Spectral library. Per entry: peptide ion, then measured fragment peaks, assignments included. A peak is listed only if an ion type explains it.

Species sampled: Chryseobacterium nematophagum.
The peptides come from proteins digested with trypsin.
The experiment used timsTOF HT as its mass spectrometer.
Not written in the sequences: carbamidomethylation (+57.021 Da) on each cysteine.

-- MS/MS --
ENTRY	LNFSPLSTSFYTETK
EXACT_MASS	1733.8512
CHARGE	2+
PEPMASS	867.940
228.132 (6) b2
375.199 (15) b3
434.239 (4) a4
444.222 (10) b4-H2O
445.208 (4) b4-NH3
462.236 (18) b4
478.250 (6) y4
495.212 (4) int. YTET
641.317 (5) y5
754.360 (6) y13^2
759.406 (3) b7
788.379 (6) y6
843.416 (4) b8-NH3
858.925 (15) precursor-H2O^2
875.420 (3) y7
976.464 (11) y8
1063.492 (20) y9
1176.587 (7) y10
1273.633 (100) y11
1360.669 (42) y12
1489.725 (9) y13-H2O
How sure: very strong, 99%

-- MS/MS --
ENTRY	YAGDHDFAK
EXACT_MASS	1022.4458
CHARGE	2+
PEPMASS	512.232
544.217 (6) b5
599.294 (7) y5-H2O
617.304 (31) y5
659.248 (30) b6
715.302 (9) y6-NH3
732.331 (11) y6
778.311 (10) a7
789.351 (89) y7
806.311 (19) b7
842.385 (10) y8-H2O
849.358 (6) a8
860.393 (100) y8
877.346 (15) b8
1023.450 (44) precursor
How sure: very strong, 99%